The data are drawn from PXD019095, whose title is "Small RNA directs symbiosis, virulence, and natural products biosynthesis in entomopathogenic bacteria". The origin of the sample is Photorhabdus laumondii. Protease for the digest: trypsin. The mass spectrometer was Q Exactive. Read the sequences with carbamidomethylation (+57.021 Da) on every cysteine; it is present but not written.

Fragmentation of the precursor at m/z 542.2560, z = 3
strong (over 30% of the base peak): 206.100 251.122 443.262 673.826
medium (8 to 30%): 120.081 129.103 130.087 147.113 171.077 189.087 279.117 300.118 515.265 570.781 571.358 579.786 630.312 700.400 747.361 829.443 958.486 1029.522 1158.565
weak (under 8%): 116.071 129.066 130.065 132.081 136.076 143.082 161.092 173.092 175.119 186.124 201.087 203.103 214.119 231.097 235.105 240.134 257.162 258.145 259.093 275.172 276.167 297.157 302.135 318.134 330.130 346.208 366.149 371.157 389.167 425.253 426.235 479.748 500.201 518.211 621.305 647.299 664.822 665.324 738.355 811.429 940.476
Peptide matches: {"MFSTEAEEEKPAQK": 0.99}
Modified residues: none
Molecular formula: C69H109N17O26S
Mass error: +0.7 ppm
Share of listed intensity explained: 87%
Backbone bonds with an ion: 13 of 13
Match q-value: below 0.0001
Source protein: Ribonuclease E (rne, A0A6L9JLK5)
Protein positions: 576-589
Taxon: Photorhabdus laumondii
Fragment annotation:
147.113	y1
275.172	y2
346.208	y3
443.262	y4
571.358	y5
700.400	y6
829.443	y7
958.486	y8
479.748	y8²⁺
1029.522	y9
515.265	y9²⁺
1158.565	y10
579.786	y10²⁺
630.312	y11²⁺
673.826	y12²⁺
747.361	y13²⁺
279.117	b2
366.149	b3
129.103	y1-H2O
130.087	y1-NH3
257.162	y2-H2O
258.145	y2-NH3
425.253	y4-H2O
426.235	y4-NH3
811.429	y7-H2O
940.476	y8-H2O
570.781	y10-H2O²⁺
621.305	y11-H2O²⁺
664.822	y12-H2O²⁺
738.355	y13-H2O²⁺
251.122	a2
161.092	int(ST-CO)
171.077	int(ST-H2O)
173.092	int(EA-CO)
189.087	int(ST)
201.087	int(EA)
203.103	int(TE-CO)
231.097	int(TE)
235.105	int(FS)
259.093	int(EE)
297.157	int(PAQ)
300.118	int(STE-H2O)
302.135	int(TEA)
318.134	int(STE)
330.130	int(EAE)
389.167	int(STEA)
120.081	F immonium
665.324	y12-H2O²⁺ 13C